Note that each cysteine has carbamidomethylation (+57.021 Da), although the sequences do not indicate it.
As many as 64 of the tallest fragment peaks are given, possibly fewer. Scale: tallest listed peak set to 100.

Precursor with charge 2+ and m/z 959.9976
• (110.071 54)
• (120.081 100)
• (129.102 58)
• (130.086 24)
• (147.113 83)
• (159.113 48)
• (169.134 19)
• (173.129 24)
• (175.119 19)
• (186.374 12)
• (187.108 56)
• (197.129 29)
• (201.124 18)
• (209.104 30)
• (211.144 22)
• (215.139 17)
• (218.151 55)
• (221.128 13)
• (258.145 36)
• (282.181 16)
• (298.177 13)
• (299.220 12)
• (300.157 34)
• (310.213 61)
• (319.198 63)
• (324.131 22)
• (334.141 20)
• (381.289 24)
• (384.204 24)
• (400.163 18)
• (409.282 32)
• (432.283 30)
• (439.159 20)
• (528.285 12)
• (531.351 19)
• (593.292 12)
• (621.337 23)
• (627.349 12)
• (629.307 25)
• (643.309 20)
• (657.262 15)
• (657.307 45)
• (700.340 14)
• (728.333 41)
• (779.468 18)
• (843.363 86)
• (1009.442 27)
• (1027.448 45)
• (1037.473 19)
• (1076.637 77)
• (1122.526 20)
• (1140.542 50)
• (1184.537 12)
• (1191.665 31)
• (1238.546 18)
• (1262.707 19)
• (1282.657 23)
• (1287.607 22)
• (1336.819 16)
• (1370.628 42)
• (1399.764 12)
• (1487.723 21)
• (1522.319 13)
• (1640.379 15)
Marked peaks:
- 147.113: y_1
- 218.151: y_2
- 319.198: y_3
- 432.283: y_4
- 531.351: y_5
- 779.468: y_7
- 1076.637: y_10
- 1191.665: y_11
- 1262.707: y_12
- 1399.764: y_13
- 187.108: b_2
- 258.145: b_3
- 657.307: b_6
- 728.333: b_7
- 843.363: b_8
- 1027.448: b_10
- 1140.542: b_11
- 1287.607: b_12
- 1487.723: b_14
- 129.102: y_1-18
- 130.086: y_1-17
- 201.124: y_2-17
- 1009.442: b_10-18
- 1122.526: b_11-18
- 1370.628: b_13-18
- 159.113: a_2
- 629.307: a_6
- 700.340: a_7
- 197.129: int LT-18
- 209.104: int HA
- 215.139: int LT
- 298.177: int PSI
- 324.131: int DHA
- 334.141: int AFD
- 400.163: int FDH
- 439.159: int DHAD
- 110.071: immonium H
- 120.081: immonium F
Possible peptides:
#1 SVAFDHADPSIFTVLTAK (0.99)
Mods: none | Precursor mass error: -1.6 ppm | Bonds covered: 14 of 17 | Taxon: Homo sapiens

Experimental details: Origin (species): Homo sapiens. Experimental condition: clinical group: histologically normal; time: adult; material: liver; extract: basic reversed-phase peptide fractionation; method: basic reversed-phase fractionation, LTQ Orbitrap Elite; fraction: 01. Which fragmentation method? HCD.